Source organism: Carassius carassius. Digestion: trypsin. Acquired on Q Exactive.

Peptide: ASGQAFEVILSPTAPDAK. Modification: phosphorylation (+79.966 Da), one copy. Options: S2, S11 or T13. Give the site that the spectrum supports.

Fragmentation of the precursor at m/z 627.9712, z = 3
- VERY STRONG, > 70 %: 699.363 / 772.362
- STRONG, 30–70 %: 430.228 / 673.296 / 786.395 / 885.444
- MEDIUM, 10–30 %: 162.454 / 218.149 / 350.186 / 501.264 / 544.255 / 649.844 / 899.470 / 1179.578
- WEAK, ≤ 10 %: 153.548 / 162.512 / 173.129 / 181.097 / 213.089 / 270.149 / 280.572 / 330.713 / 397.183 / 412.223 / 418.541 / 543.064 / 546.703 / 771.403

With the modification on S2 there is a fit to y8 at 786.395 and y9 at 899.470; with it on S11 there is not. The modification must be on S2, not on T13, to fit y7 at 699.363, y8 at 786.395 and y9 at 899.470. The answer is S2, corresponding to AS[+79.9663]GQAFEVILSPTAPDAK.

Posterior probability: 0.99
Annotation: 218.149 y2; 350.186 y7(2+); 397.183 b5-98; 430.228 y4; 501.264 y5; 673.296 b7-98; 699.363 y7; 772.362 b8-98; 786.395 y8; 885.444 b9-98; 899.470 y9